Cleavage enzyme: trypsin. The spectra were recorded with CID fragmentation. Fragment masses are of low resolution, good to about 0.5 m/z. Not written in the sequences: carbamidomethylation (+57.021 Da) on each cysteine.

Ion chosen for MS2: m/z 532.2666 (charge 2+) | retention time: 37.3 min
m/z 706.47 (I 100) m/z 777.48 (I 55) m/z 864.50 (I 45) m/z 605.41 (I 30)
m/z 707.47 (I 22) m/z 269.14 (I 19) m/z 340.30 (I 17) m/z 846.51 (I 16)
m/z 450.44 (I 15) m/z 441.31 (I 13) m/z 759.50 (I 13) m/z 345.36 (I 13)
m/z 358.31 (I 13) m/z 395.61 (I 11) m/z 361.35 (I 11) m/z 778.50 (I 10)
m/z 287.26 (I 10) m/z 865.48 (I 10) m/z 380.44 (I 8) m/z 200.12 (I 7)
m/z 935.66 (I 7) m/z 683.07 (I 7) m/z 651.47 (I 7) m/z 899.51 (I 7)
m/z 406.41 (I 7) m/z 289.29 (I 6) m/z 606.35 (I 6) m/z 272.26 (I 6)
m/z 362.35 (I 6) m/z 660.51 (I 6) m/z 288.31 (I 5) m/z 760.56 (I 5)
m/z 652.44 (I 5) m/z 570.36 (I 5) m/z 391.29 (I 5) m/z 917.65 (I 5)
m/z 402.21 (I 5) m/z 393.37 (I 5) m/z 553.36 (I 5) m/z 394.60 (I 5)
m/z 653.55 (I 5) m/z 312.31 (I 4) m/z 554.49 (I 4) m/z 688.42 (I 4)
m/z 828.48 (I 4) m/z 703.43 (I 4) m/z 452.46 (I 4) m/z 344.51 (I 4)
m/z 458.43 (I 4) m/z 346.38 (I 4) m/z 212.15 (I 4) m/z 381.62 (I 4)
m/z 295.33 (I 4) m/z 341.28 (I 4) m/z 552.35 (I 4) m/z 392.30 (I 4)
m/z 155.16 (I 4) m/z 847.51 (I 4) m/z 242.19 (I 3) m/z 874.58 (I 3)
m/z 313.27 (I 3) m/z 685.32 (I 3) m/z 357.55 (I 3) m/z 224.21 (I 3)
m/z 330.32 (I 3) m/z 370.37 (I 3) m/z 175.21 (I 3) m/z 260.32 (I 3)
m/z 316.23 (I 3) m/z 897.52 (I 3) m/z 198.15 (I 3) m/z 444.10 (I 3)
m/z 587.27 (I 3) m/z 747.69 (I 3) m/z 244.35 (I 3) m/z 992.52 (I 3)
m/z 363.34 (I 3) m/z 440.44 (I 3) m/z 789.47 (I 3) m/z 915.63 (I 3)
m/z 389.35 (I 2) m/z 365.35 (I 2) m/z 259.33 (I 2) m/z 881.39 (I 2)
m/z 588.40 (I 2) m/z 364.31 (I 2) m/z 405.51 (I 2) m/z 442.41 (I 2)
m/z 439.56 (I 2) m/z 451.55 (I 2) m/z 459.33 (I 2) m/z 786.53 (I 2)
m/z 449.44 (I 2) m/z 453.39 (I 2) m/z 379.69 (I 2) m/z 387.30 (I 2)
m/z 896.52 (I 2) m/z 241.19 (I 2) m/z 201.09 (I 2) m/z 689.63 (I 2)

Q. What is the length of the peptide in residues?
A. 11 amino acid residues.

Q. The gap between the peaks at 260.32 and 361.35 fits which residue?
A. The gap is 101.03, which matches threonine (T), residue mass 101.05.

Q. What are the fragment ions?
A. y6+ at 706.47, y7+ at 777.48, y8+ at 864.50, y5+ at 605.41, y6+ iso1 at 707.47, b4-H2O+ at 269.14, b5-H2O+ at 340.30, y8-H2O+ at 846.51, b6-H2O+ at 441.31, y7-H2O+ at 759.50, b5+ at 358.31, y3+ at 361.35, y7+ iso1 at 778.50, b4+ at 287.26, y8+ iso1 at 865.48, b3+ at 200.12, b10-H2O+ at 899.51, y5+ iso1 at 606.35, b7-H2O+ at 570.36, y6-H2O+ at 688.42, b8+ at 703.43, y2+ at 260.32, y10+ at 992.52, a4+ at 259.33, b6-H2O+ iso1 at 442.41

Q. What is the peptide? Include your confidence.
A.
#1 AGASATEDTLK (0.99)

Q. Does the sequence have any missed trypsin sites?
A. The peptide contains none.

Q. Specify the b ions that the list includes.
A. b3, b4, b5 and b8.

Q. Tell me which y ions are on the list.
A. y2, y3, y5, y6, y7, y8 and y10.